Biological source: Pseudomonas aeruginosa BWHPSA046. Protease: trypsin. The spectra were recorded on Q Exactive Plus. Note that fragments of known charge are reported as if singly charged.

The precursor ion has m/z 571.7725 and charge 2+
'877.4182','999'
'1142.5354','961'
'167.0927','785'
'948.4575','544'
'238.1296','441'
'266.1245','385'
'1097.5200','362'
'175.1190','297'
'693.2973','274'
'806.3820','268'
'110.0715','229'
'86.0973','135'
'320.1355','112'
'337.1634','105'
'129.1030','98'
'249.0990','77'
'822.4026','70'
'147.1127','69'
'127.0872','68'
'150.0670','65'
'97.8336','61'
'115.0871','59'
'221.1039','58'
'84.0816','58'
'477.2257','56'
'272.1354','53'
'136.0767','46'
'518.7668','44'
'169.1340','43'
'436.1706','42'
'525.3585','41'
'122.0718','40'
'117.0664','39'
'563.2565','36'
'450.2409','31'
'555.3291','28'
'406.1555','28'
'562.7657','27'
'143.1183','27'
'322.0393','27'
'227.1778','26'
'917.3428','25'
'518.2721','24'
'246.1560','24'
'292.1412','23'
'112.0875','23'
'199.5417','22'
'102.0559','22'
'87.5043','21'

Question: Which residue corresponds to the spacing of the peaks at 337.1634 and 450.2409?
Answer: The residue mass of leucine or isoleucine (L/I) is 113.0841, which matches the gap of 113.0775.

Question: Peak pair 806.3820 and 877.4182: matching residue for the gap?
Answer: Observed difference: 71.0362. Matching residue: alanine (A). Residue mass: 71.0371.

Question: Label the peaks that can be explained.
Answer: y1 +R 175.12; y2 +A 246.16; y4 +AC(cam) 477.23; y6 +SE 693.30; y7 +I 806.38; y8 +A 877.42; y9 +A 948.46; b2 +H(cam)A 266.12; b3 +A 337.16; b4 +I 450.24; a1 167.09; a2 238.13; precursor-H2O 2+ 562.77; precursor-NH3 2+ 563.26; precursor 1142.54; immonium L/I 86.10; immonium E 102.06; immonium H 110.07; immonium R-NH3 112.09

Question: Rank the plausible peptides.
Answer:
* H(cam)AAISEAC(cam)AR [85%]
* (cam)-HAAISEAC(cam)AR [5%]

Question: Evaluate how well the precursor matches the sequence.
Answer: Compared with the calculated m/z (571.7722), the error amounts to +0.5 ppm.

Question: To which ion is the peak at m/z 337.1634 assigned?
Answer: m/z 337.1634 is assigned as b3, that is, the first 3 residues (HAA), charge 1+.

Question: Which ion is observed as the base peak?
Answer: m/z 877.4182 = y8; the last 8 residues (AISEACAR), charge 1+.

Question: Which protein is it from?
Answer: Aspartate ammonia-lyase (aspA, Q9HTD7), residues 75 to 84.